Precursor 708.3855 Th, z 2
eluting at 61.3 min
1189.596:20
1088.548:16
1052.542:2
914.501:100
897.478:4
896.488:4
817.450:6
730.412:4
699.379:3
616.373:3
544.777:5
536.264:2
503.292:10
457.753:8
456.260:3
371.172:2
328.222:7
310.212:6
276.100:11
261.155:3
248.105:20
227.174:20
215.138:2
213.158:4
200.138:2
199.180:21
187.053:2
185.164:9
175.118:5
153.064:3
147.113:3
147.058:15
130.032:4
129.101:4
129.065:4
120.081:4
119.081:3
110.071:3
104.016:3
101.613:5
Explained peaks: 175.118: y(1) +R; 503.292: y(5); 616.373: y(6) +L; 730.412: y(7) +N; 817.450: y(8) +S; 914.501: y(9) +P; 457.753: y(9)++; 1088.548: y(10) +C(+71.04); 544.777: y(10)++; 1189.596: y(11) +T; 227.174: b(2) +IL; 328.222: b(3) +T; 896.488: y(9)-H2O; 897.478: y(9)-NH3; 536.264: y(10)-NH3++; 310.212: b(3)-H2O; 199.180: a(2); 699.379: p-H2O++; 215.138: internal LT; 248.105: internal TC(+71.04)-CO; 276.100: internal TC(+71.04)
Interpretation: ILTC(+71.04)PSNLGTGLR [near certain, 99%]
Modified residues: propionamide on C4
Error: -2.7 ppm
Intensity explained: 78%
Cleavages seen: 8 of 12
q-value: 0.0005
Neutral mass: 1414.756 Da
Cleavage: one end was not made by the enzyme
Order not shown by the fragments: G9-L12

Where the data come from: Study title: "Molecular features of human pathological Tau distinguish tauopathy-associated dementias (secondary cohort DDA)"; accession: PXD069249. Organism of origin: Homo sapiens. Experimental condition: material: brain tissue, Brodmann area 39; extract: sarkosyl-insoluble fraction; clinical group: progressive supranuclear palsy. The protein sample was treated with trypsin for digestion. The instrument in this experiment was Q Exactive HF; ions were fragmented by HCD.